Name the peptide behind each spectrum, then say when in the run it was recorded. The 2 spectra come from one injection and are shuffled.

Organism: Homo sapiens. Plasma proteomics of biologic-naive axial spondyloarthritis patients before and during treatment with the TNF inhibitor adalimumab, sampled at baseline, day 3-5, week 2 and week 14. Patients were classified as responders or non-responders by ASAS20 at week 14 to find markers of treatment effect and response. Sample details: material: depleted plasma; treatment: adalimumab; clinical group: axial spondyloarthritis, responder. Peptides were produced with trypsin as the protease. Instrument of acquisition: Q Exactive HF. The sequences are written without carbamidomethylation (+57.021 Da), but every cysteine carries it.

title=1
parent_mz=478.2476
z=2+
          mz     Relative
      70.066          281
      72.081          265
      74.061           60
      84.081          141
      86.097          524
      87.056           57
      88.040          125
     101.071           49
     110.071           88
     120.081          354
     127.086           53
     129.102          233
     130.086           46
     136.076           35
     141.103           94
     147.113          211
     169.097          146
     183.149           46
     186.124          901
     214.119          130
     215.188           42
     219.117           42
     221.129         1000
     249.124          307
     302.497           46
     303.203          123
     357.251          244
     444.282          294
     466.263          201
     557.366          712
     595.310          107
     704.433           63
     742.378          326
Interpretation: NVFEYGVK
Match probability: 0.99
Could also be: none in contention
Assigned peaks:
147.113  y1 +K
303.203  y3 +GV
466.263  y4 +Y
595.310  y5 +E
742.378  y6 +F
214.119  b2 +NV
129.102  y1-18
130.086  y1-17
87.056  a1
186.124  a2
72.081  Imm-V
84.081  Imm-K-17
120.081  Imm-F
136.076  Imm-Y
Retention time: 43.3 min

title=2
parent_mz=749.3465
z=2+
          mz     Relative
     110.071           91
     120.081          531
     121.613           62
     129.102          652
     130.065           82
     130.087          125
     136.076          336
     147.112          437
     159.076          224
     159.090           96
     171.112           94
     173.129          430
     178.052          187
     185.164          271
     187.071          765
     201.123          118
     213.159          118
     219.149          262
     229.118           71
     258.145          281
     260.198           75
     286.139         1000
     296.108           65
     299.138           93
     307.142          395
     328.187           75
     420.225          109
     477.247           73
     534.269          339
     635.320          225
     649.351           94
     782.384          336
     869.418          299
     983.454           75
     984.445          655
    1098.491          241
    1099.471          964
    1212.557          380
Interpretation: GEVLDN[Deamidated]SFTGGICK
Match probability: 0.99
Could also be: none in contention
Assigned peaks:
147.112  y1 +K
307.142  y2 +C
420.225  y3 +I
477.247  y4 +G
534.269  y5 +G
635.320  y6 +T
782.384  y7 +F
869.418  y8 +S
984.445  y9 +N[Deamidated]
1099.471  y10 +D
1212.557  y11 +L
187.071  b2 +GE
286.139  b3 +V
129.102  y1-18
130.087  y1-17
159.076  a2
258.145  a3
171.112  internal-GI
185.164  internal-VL-28
201.123  internal-EV-28
213.159  internal-VL
229.118  internal-EV
328.187  internal-VLD
120.081  Imm-F
Retention time: 56.5 min